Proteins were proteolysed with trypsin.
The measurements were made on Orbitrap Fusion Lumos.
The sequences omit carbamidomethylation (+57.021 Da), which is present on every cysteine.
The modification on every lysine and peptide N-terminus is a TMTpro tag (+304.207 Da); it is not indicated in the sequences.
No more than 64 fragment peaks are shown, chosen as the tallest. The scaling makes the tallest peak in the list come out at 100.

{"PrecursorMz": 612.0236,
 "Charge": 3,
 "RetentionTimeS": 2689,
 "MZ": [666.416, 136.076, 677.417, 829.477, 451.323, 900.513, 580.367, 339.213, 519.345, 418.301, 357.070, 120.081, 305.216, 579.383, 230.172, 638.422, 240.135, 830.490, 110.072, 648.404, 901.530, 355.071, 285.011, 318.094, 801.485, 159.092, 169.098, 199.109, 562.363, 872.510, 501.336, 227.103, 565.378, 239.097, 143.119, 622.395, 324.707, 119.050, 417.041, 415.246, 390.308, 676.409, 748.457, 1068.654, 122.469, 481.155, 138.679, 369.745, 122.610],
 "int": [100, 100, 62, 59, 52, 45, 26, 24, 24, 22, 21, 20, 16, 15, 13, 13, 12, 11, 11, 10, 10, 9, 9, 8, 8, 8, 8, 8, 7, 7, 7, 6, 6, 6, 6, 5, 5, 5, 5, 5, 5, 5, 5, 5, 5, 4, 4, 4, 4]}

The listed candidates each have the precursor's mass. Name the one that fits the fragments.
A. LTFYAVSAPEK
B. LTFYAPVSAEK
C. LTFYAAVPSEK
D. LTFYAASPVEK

A, which is LTFYAVSAPEK.

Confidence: 90%
Fragment matches: 120.08 is F immonium, 136.08 is Y immonium, 169.10 is internal AP, 199.11 is internal PE-CO, 227.10 is internal PE, 305.22 is cleaved tag, 339.21 is y3++, 390.31 is a1, 418.30 is b1, 451.32 is y1, 501.34 is b2-H2O, 519.35 is b2, 562.36 is y2-H2O, 580.37 is y2, 638.42 is a3, 648.40 is b3-H2O, 666.42 is b3, 677.42 is y3, 748.46 is y4, 801.49 is a4, 829.48 is b4, 900.51 is b5